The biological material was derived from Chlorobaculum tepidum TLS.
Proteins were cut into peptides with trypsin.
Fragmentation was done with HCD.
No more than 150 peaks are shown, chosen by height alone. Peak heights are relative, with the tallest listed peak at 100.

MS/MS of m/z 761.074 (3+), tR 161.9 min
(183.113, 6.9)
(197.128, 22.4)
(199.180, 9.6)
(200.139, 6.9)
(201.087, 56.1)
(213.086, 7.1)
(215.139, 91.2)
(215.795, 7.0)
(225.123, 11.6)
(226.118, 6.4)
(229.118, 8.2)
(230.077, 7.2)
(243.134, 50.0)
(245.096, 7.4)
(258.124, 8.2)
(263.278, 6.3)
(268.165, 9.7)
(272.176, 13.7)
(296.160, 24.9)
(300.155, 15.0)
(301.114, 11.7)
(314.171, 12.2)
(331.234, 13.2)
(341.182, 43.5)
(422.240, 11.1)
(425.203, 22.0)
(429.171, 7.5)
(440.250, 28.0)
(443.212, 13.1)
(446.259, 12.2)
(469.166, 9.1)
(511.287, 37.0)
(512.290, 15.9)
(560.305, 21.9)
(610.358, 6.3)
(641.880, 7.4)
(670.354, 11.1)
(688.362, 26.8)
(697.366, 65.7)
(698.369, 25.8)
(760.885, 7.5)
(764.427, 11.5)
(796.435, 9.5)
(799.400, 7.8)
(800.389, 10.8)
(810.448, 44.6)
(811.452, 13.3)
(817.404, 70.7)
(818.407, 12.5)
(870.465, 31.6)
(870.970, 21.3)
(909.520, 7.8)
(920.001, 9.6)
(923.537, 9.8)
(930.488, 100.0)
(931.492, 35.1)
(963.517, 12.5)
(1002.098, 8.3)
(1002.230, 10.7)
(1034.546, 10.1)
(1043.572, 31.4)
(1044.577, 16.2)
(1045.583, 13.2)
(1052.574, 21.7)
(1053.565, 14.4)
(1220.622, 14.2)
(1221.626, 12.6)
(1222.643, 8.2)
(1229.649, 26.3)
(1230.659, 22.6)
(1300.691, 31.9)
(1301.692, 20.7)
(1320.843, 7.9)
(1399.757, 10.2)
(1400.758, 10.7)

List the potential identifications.
ELAEVPDKVAWILEQNDAIK - 0.99

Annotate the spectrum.
int. VP 197.128 | int. AE 201.087 | int. PD 213.086 | a2 215.139 | b2-H2O 225.123 | int. EV 229.118 | int. ND 230.077 | b2 243.134 | int. AW 258.124 | b3-H2O 296.160 | int. AEV 300.155 | int. NDA 301.114 | b3 314.171 | y3 331.234 | int. PDK 341.182 | b4-H2O 425.203 | int. QNDA 429.171 | int. VPDK 440.250 | b4 443.212 | y4 446.259 | int. PDKVA 511.287 | int. PDKVA M+1 512.290 | y5 560.305 | y6-H2O 670.354 | y6 688.362 | int. PDKVAW 697.366 | int. PDKVAW M+1 698.369 | y13²⁺ 764.427 | y7-H2O 799.400 | y7-NH3 800.389 | y7 817.404 | y7 M+1 818.407 | y15²⁺ 870.465 | y15²⁺ M+1 870.970 | y16²⁺ 920.001 | y8 930.488 | y8 M+1 931.492 | b9-H2O 963.517 | b10-H2O 1034.546 | y9 1043.572 | y9 M+1 1044.577 | y9 M+2 1045.583 | b10 1052.574 | b11-H2O 1220.622 | b11-H2O M+1 1221.626 | y10 1229.649 | y10 M+1 1230.659 | y11 1300.691 | y11 M+1 1301.692 | y12 1399.757 | y12 M+1 1400.758